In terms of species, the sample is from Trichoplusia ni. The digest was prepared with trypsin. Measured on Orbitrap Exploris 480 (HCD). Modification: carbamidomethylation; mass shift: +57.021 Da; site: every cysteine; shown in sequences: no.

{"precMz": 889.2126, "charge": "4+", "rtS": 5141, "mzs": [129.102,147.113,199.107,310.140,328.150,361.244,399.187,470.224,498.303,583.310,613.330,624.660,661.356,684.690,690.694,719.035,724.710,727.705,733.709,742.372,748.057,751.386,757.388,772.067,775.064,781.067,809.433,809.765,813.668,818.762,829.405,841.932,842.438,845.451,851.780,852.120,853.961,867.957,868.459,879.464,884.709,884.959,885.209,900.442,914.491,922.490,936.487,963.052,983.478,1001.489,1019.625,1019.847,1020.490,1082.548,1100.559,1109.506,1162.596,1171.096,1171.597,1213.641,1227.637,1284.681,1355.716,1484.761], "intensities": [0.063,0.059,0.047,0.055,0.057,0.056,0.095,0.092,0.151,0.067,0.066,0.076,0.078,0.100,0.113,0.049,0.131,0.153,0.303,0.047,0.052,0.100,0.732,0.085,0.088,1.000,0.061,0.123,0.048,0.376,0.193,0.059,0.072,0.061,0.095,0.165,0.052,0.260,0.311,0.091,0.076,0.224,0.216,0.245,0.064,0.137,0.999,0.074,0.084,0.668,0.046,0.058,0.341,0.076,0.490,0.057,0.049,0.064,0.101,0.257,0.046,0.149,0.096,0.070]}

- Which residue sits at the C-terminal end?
  Lysine (K)

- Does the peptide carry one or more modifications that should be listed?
  Modifications to report: none.

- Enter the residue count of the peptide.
  32 amino acid residues.

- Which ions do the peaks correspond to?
  - y1, 147.113
- y3, 361.244
- y4, 498.303
- y5, 613.330
- y6, 742.372
- y7, 829.405
- y8, 900.442
- y9, 1001.489
- y10, 1100.559
- y11, 1213.641
- y12, 1284.681
- y13, 1355.716
- y14, 1484.761
- y16^2+, 841.932
- y24^3+, 845.451
- b8, 1020.490
- b15^2+, 867.957
- b16^2+, 936.487
- b16^3+, 624.660
- b18^3+, 690.694
- b19^3+, 733.709
- b20^3+, 757.388
- b21^2+, 1171.096
- b21^3+, 781.067
- b22^2+, 1227.637
- b22^3+, 818.762
- b23^3+, 851.780
- y1-18, 129.102
- y9-18, 983.478
- y10-18, 1082.548
- p-18^4+, 884.709
- p-17^4+, 884.959
- int. PT, 199.107
- int. PTE-18, 310.140
- int. PTE, 328.150
- int. PTEA, 399.187
- int. PTEAA, 470.224
- int. PTEAAL, 583.310
- y16^2+ 13C, 842.438
- b23^3+ 13C, 852.120
- b15^2+ 13C, 868.459
- p-17^4+ 13C, 885.209
- b21^2+ 13C, 1171.597

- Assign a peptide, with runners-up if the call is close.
  YTLRSHFDGVRALAFHPTEAALVTASEDHTLK (prob. 99%)

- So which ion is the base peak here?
  The ion b21^3+ accounts for m/z 781.067: the first 21 residues (YTLRSHFDGVRALAFHPTEAA), charge 3+.

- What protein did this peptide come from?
  Striatin-3 (LOC113497250, A0A7E5VW16), residues 369 to 400.

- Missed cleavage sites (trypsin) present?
  After R4 and R11; 2 in total.